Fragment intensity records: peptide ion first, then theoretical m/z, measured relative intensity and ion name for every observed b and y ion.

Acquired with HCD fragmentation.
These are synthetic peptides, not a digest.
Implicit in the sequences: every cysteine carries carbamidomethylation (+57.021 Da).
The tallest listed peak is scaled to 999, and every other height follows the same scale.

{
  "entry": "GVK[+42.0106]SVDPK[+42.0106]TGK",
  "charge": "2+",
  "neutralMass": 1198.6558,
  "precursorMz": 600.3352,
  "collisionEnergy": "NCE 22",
  "mz_values": [157.097, 204.134, 305.182, 327.203, 414.235, 513.303, 522.290, 571.824, 572.340, 628.330, 687.367, 786.436, 873.468, 895.488, 996.536, 1043.573],
  "intensity_values": [40, 40, 50, 470, 90, 70, 999, 80, 280, 70, 250, 170, 629, 30, 30, 90],
  "annotation": ["b2", "y2", "y3", "b3", "b4", "b5", "y9^2", "y10^2", "y5", "b6", "y6", "y7", "y8", "b8", "b9", "y9"]
}

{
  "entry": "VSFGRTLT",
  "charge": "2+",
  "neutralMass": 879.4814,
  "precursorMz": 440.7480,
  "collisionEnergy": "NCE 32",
  "mz_values": [120.066, 187.108, 347.698, 490.298, 547.320, 648.346, 694.388, 761.430, 781.420],
  "intensity_values": [160, 180, 40, 20, 430, 40, 889, 20, 999],
  "annotation": ["y1", "b2", "y6^2", "y4", "y5", "b6", "y6", "b7", "y7"]
}

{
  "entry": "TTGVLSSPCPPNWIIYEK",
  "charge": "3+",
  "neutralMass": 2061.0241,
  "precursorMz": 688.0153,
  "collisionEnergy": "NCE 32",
  "mz_values": [147.113, 203.103, 260.124, 276.155, 359.193, 439.219, 472.277, 531.785, 552.303, 580.311, 660.326, 665.387, 708.853, 851.466, 903.424, 965.509, 1062.562, 1159.615, 1211.573, 1319.645, 1416.698],
  "intensity_values": [378, 419, 122, 149, 189, 338, 95, 108, 283, 999, 67, 135, 27, 122, 81, 108, 432, 959, 40, 108, 40],
  "annotation": ["y1", "b2", "b3", "y2", "b4", "y3", "b5", "y8^2", "y4", "y9^2", "y10^2", "y5", "y11^2", "y6", "b9", "y7", "y8", "y9", "b12", "y10", "y11"]
}